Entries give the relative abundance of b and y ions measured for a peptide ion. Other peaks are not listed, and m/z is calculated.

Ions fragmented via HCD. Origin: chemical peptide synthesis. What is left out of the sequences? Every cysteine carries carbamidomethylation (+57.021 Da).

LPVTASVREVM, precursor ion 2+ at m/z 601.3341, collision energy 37
150.06	2	y1
211.14	20	b2
310.21	2	b3
411.26	1	b4
477.27	1	b9²⁺
534.27	2	y4
544.79	4	y10²⁺
633.34	5	y5
720.37	18	y6
791.41	27	y7
892.46	100	y8
953.54	1	b9
991.52	44	y9
1088.58	15	y10

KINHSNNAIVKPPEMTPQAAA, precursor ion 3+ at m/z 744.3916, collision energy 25
161.09	9	y2
232.13	3	y3
440.23	16	b8²⁺
457.24	12	y5
496.77	16	b9²⁺
546.30	10	b10²⁺
558.29	9	y6
570.79	2	y11²⁺
610.35	3	b11²⁺
694.36	3	b6
837.44	7	b15²⁺
879.44	21	b8
887.97	100	b16²⁺
992.53	8	b9
1000.52	22	b18²⁺
1012.48	7	y10
1036.04	13	b19²⁺
1091.60	8	b10

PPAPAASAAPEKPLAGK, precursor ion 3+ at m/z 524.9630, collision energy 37
147.11	38	y1
195.11	17	b2
204.13	23	y2
266.15	34	b3
275.17	24	y3
388.26	6	y4
420.25	65	y8²⁺
434.24	28	b5
455.77	11	y9²⁺
485.31	100	y5
505.28	31	b6
592.31	47	b7
593.32	13	b13²⁺
613.40	30	y6
654.37	17	y14²⁺
663.35	55	b8
734.38	33	b9
742.45	21	y7
839.50	83	y8
910.54	13	y9
960.48	6	b11
981.57	9	y10
1068.60	8	y11

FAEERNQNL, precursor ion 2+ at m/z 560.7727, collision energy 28
132.10	6	y1
219.11	59	b2
246.14	15	y2
348.16	11	b3
374.17	1	b6²⁺
438.20	11	b7²⁺
451.72	3	y7²⁺
477.20	3	b4
488.25	2	y4
495.23	19	b8²⁺
633.30	7	b5
644.35	12	y5
747.34	11	b6
773.39	30	y6
875.40	37	b7
902.43	100	y7
973.47	42	y8
989.44	15	b8

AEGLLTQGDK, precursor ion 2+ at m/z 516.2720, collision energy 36
147.11	9	y1
201.09	71	b2
258.11	59	b3
262.14	8	y2
319.16	36	y3
371.19	6	b4
447.22	27	y4
548.27	85	y5
661.35	84	y6
774.44	13	y7
831.46	100	y8
960.50	4	y9

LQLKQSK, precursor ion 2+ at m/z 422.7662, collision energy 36
147.11	62	y1
234.14	50	y2
242.15	81	b2
362.20	77	y3
490.30	71	y4
603.38	100	y5
731.44	25	y6

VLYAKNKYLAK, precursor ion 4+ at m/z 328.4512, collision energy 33
147.11	100	y1
213.16	8	b2
218.15	88	y2
331.23	43	y3
432.77	25	y7²⁺
468.29	41	y8²⁺
494.30	47	y4
549.82	21	y9²⁺
575.36	9	b5
622.39	19	y5
736.44	64	y6
864.53	23	y7
935.57	8	y8

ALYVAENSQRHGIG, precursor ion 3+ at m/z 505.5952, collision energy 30
185.13	30	b2
189.12	3	y2
246.14	1	y3
348.19	9	b3
383.20	7	y4
434.72	11	y8²⁺
499.24	14	y9²⁺
534.76	92	y10²⁺
539.30	7	y5
584.30	59	y11²⁺
665.83	100	y12²⁺
667.36	5	y6
722.37	4	y13²⁺
754.40	9	y7
868.44	14	y8
997.48	9	y9
1068.52	23	y10

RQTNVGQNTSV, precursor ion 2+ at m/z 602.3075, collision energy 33
118.09	8	y1
205.12	41	y2
285.17	9	b2
300.17	6	b5²⁺
306.17	7	y3
328.68	11	b6²⁺
386.21	10	b3
392.71	6	b7²⁺
420.21	3	y4
449.73	10	b8²⁺
500.25	74	b9²⁺
500.26	74	b4
543.77	1	b10²⁺
548.27	1	y5
599.33	93	b5
605.29	1	y6
656.35	49	b6
704.36	1	y7
784.41	100	b7
898.45	54	b8
999.50	24	b9
1086.53	5	b10

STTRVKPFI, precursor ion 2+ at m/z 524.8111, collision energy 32
132.10	4	y1
189.09	8	b2
279.17	13	y2
337.20	1	b6²⁺
376.22	34	y3
380.25	1	y6²⁺
385.73	35	b7²⁺
430.77	2	y7²⁺
446.24	13	b4
459.26	41	b8²⁺
481.30	3	y8²⁺
504.32	3	y4
545.30	11	b5
603.39	1	y5
673.40	100	b6
759.49	1	y6
770.45	1	b7
860.54	6	y7
917.52	5	b8
961.58	1	y8

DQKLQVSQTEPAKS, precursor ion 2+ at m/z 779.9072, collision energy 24
234.14	16	y2
244.09	21	b2
305.18	2	y3
372.19	17	b3
402.23	74	y4
485.27	34	b4
531.28	8	y5
613.33	21	b5
627.82	1	b11²⁺
632.33	9	y6
658.36	44	y12²⁺
663.34	2	b12²⁺
712.40	34	b6
722.39	100	y13²⁺
727.39	16	b13²⁺
760.38	7	y7
799.43	5	b7
847.42	46	y8
927.49	5	b8
946.48	24	y9
1028.54	5	b9
1074.54	33	y10
1157.58	33	b10
1187.63	27	y11
1315.72	4	y12
1325.67	7	b12

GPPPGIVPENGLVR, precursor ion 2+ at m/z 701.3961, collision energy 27
155.08	46	b2
175.12	2	y1
252.13	18	b3
349.19	3	b4
406.21	2	b5
519.29	9	b6
558.34	1	y5
575.83	3	y11²⁺
618.36	14	b7
624.36	100	y12²⁺
672.89	9	y13²⁺
784.43	27	y7
883.50	15	y8
996.58	4	y9
1053.61	6	y10
1150.66	49	y11
1247.71	50	y12

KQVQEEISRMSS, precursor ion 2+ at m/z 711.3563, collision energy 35
106.05	2	y1
193.08	10	y2
257.16	27	b2
324.12	2	y3
356.23	24	b3
480.22	10	y4
484.29	3	b4
549.80	13	b9²⁺
567.26	30	y5
583.28	1	y10²⁺
613.33	3	b5
615.32	6	b10²⁺
647.31	1	y11²⁺
658.84	8	b11²⁺
680.34	32	y6
742.37	4	b6
809.38	38	y7
855.46	3	b7
938.42	50	y8
942.49	2	b8
1066.48	66	y9
1165.55	100	y10
1293.61	30	y11

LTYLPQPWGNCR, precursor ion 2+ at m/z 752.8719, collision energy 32
175.12	1	y1
215.14	5	b2
335.15	1	y2
378.20	11	b3
395.18	5	y6²⁺
449.19	1	y3
491.29	2	b4
506.21	5	y4
507.73	6	y8²⁺
564.27	2	y9²⁺
588.34	1	b5
692.29	2	y5
716.40	1	b6
789.35	44	y6
917.40	4	y7
1014.46	100	y8
1127.54	6	y9
1290.60	5	y10
1391.65	1	y11